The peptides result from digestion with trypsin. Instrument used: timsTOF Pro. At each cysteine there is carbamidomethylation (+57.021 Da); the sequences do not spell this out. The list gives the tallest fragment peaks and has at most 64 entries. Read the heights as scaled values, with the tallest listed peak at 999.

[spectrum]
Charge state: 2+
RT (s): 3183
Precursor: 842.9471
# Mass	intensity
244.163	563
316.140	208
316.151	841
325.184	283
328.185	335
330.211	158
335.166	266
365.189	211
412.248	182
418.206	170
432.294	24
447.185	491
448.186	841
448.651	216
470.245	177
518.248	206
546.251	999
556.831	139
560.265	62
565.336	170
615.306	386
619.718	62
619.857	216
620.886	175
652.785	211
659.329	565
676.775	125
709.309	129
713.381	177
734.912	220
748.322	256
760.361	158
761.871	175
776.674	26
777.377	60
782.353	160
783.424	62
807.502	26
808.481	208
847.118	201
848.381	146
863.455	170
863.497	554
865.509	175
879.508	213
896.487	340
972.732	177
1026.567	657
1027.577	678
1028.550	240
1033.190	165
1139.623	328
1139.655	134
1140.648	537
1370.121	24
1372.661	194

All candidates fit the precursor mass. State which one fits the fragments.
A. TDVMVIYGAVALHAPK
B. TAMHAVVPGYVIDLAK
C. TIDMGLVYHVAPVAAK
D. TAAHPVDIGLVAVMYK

Option A. Matching the b and y ions to the spectrum gives 10 for A, 0 for B, 0 for C and 0 for D.

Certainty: confident, 99%
Fragment matches: 244.16 -> y2; 316.15 -> b3; 447.19 -> b4; 546.25 -> b5; 565.34 -> y5; 619.86 -> y12(2+); 659.33 -> b6; 734.91 -> y14(2+); 783.42 -> y15-H2O(2+); 863.50 -> y9; 1026.57 -> y10; 1027.58 -> y10+i; 1139.66 -> y11